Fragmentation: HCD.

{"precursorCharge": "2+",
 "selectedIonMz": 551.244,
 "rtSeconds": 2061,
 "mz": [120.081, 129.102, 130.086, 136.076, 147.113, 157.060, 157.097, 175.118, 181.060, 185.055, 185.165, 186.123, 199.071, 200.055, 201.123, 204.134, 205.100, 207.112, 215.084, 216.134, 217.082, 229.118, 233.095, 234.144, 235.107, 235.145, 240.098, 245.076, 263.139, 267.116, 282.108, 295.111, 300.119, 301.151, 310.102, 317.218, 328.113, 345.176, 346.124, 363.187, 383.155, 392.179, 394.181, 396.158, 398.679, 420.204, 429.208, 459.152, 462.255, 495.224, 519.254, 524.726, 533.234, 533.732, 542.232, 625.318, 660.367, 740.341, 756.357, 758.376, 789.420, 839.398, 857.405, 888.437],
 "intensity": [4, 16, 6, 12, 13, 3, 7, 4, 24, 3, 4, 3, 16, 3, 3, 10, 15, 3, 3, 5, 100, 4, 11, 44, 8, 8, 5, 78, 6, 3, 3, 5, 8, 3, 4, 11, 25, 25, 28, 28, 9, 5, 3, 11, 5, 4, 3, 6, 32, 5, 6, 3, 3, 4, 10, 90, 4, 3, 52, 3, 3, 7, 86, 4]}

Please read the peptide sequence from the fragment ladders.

Neutral mass 1100.473 Da (precursor m/z 551.244, 2+).

Reading from the C-terminal end, the y series starts at water plus a proton (19.018):
y1 147.113: +128.095 = K
y2 234.144: +87.031 = S
y3 363.187: +129.043 = E
y4 462.255: +99.068 = V
y5 625.318: +163.063 = Y
y6 756.357: +131.039 = M
y7 857.405: +101.048 = T
Remainder from the last y ion to MH+: 244.08 = a gap (could be D + E, or M(+15.99) + P, in either order)

In the b series, reading runs from the N-terminus and begins at a proton (1.007):
b2 245.076: +244.069 = a gap (could be D + E, or M(+15.99) + P, in either order)
b3 346.124: +101.048 = T

From these steps alone: <244.069>TMYVESK.

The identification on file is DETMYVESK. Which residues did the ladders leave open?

244.069 = DE (calculated 244.070)
Calculated mass 1100.470 Da; observed 1100.473 Da.

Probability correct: 0.99
Peak annotations: 217.082 a2, 625.318 y5, 857.405 y7, 245.076 b2, 756.357 y6, 234.144 y2, 462.255 y4, 363.187 y3, 346.124 b3, 328.113 b3-H2O, 345.176 y3-H2O, 129.102 y1-H2O, 205.100 internal TM-CO, 147.113 y1, 136.076 immonium Y, 233.095 internal TM, 396.158 internal TMY, 542.232 prec-H2O++, 235.145 internal YV-CO, 839.398 y7-H2O, 130.086 y1-NH3, 263.139 internal YV, 459.152 b4-H2O, 216.134 y2-H2O, 295.111 internal MY, 392.179 internal YVE, 495.224 internal TMYV, 420.204 y7-H2O++, 229.118 internal VE, 394.181 internal MYV, 267.116 internal MY-CO, 429.208 y7++, 215.084 internal TM-H2O, 201.123 internal VE-CO